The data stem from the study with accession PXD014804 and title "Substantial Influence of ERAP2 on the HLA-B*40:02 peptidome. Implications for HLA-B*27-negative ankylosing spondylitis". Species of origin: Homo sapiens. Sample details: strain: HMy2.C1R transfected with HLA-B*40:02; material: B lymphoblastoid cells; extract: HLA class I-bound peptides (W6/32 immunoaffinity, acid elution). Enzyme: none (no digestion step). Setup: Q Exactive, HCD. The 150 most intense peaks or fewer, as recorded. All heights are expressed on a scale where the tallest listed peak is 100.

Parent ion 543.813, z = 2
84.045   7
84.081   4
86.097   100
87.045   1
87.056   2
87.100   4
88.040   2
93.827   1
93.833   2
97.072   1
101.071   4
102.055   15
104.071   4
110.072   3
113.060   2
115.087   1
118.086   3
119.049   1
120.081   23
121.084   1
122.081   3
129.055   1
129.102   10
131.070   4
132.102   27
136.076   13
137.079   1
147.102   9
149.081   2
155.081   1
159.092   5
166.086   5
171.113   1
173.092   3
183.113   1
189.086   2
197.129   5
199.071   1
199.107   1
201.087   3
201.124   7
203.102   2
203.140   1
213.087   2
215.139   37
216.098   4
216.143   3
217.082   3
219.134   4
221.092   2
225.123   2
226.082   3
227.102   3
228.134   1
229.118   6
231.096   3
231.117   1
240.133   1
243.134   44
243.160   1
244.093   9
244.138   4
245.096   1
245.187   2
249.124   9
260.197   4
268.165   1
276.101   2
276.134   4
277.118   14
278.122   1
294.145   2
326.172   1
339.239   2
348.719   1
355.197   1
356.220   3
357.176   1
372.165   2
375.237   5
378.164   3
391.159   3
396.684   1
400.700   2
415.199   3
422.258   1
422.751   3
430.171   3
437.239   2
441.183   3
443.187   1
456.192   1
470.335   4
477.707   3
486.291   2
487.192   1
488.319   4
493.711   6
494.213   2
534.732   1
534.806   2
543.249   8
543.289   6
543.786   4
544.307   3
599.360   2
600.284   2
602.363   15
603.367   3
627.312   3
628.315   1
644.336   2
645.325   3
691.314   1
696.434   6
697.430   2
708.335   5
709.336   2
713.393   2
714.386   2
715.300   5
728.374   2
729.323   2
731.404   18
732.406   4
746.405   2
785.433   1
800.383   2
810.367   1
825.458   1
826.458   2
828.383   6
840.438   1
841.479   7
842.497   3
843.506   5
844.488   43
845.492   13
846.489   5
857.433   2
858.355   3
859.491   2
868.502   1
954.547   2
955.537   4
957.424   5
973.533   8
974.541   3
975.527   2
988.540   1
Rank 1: LELENLRSL (99%)
PTMs: none | Chemical formula: C47H83N13O16 | Matched intensity: 55% | Cleavages seen: 8 of 8 | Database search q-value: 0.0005 | Observed mass: 1085.611 Da | Residues whose order the peaks leave open: none
Interpreted peaks:
- Imm-E-H2O, 84.045
- Imm-L/I, 86.097
- Imm-N, 87.056
- Imm-L/I M+1, 87.100
- Imm-E, 102.055
- y1, 132.102
- y2-H2O, 201.124
- a2, 215.139
- int. EN-CO, 216.098
- a2 M+1, 216.143
- y2, 219.134
- b2-H2O, 225.123
- int. EN-H2O, 226.082
- int. NL, 228.134
- b2, 243.134
- int. EN, 244.093
- b2 M+1, 244.138
- int. EN M+1, 245.096
- b3, 356.220
- int. LEN, 357.176
- y3, 375.237
- y7²⁺, 422.751
- y4, 488.319
- precursor-H2O²⁺, 534.806
- y5, 602.363
- y5 M+1, 603.367
- y6-H2O, 713.393
- y6-NH3, 714.386
- y6, 731.404
- y6 M+1, 732.406
- y7, 844.488
- y7 M+1, 845.492
- y7 M+2, 846.489
- b7, 868.502
- b8, 955.537
- y8, 973.533
- y8 M+1, 974.541